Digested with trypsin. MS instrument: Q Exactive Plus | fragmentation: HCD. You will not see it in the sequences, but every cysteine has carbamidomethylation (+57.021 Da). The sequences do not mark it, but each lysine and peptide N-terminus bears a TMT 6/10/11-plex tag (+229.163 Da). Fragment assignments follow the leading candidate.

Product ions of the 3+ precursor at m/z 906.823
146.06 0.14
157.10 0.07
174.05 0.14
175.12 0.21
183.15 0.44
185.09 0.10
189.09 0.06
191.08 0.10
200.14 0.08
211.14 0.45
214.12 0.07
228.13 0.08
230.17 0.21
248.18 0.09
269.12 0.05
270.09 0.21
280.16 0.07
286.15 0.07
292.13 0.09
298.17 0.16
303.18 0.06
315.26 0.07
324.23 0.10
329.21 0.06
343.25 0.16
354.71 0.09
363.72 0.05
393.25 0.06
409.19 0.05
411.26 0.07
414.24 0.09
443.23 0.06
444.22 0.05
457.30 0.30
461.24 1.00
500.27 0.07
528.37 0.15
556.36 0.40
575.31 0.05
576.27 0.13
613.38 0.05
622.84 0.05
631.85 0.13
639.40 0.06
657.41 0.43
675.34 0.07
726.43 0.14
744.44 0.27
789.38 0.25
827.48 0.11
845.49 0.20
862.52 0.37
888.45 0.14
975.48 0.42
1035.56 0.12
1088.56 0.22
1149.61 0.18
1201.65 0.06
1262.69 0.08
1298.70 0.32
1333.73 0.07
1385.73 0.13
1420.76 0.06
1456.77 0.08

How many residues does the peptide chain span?
Number of residues: 23.

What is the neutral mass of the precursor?
2717.447 Da, calculated as (m/z − 1.00728) × 3.

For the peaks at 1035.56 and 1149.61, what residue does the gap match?
They sit 114.05 apart, and that matches asparagine (N) (residue mass 114.04).

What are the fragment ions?
175.12  y1 +R
303.18  y2 +Q
461.24  y4 +GT
576.27  y5 +D
675.34  y6 +V
789.38  y7 +N
888.45  y8 +V
975.48  y9 +S
1088.56  y10 +L
1201.65  y11 +L
1298.70  y12 +P
1385.73  y13 +S
1456.77  y14 +A
343.25  b1 +L
457.30  b2 +N
556.36  b3 +V
657.41  b4 +T
744.44  b5 +S
845.49  b6 +T
1035.56  b7 +W[Trp->Kynurenin]
1149.61  b8 +N
1262.69  b9 +L
1333.73  b10 +A
1420.76  b11 +S
286.15  y2-NH3
443.23  y4-H2O
444.22  y4-NH3
639.40  b4-H2O
726.43  b5-H2O
827.48  b6-H2O
315.26  a1
528.37  a3
157.10  int. SP-CO
183.15  int. PL-CO
185.09  int. SP
189.09  int. TS
200.14  int. NL-CO
211.14  int. PL
214.12  int. NV
228.13  int. NL
280.16  int. SPL-H2O
292.13  int. TW[Trp->Kynurenin]
298.17  int. SPL
324.23  int. PLL
411.26  int. SPLL
230.17  tag ion

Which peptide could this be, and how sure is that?
1. LNVTSTW[Trp->Kynurenin]NLASPLLSVNVDGTQR: 0.90

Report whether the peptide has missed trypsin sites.
No missed cleavages.